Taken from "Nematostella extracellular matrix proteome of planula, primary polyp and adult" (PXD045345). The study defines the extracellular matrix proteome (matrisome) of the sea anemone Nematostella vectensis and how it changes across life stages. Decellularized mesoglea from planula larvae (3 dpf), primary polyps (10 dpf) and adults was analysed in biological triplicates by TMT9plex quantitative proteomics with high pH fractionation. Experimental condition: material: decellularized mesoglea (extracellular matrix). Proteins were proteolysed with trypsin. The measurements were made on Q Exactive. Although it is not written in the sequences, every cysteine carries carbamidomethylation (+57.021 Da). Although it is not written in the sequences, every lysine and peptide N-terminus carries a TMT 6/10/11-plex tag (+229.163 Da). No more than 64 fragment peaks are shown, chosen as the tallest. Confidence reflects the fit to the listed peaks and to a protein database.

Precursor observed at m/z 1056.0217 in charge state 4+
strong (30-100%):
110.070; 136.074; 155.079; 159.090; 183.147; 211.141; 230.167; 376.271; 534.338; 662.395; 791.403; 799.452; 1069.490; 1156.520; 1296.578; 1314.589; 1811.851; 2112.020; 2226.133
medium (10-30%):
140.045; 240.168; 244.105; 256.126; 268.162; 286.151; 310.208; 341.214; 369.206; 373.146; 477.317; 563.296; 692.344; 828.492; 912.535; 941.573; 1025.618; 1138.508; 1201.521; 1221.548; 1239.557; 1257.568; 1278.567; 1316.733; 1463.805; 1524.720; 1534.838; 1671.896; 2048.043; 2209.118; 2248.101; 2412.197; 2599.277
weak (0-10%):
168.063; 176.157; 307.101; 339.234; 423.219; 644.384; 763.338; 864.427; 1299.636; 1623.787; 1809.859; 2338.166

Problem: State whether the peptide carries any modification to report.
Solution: No, none.

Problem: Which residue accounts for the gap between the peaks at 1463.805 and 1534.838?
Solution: The distance between the peaks is 71.033, which fits the residue mass of alanine (A), 71.037.

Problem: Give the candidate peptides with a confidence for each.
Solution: FGEEVDYSTGPIVWGEPGTNGQHAFYQLIHQGTK (confidence 0.99)

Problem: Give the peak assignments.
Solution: H immonium at 110.070, Y immonium at 136.074, int GP at 155.079, W immonium at 159.090, int PI-CO at 183.147, int PI at 211.141, intact tag at 230.167, int WG at 244.105, int TGP at 256.126, int GPI at 268.162, int VW at 286.151, int PIV at 310.208, int TGPI at 369.206, int WGE at 373.146, y1 at 376.271, y2 at 477.317, y3 at 534.338, b3 at 563.296, y4-H2O at 644.384, y4 at 662.395, b5 at 791.403, y5 at 799.452, y6 at 912.535, y7 at 1025.618, b7 at 1069.490, b8-H2O at 1138.508, b8 at 1156.520, b9-H2O at 1239.557, b9 at 1257.568, b10-H2O at 1296.578, y21^2 at 1299.636, b10 at 1314.589, y9 at 1316.733, y10 at 1463.805, b12 at 1524.720, y11 at 1534.838, b13 at 1623.787, y12 at 1671.896, b14 at 1809.859, y18-NH3 at 2209.118, y18 at 2226.133, y19-NH3 at 2338.166, y20 at 2412.197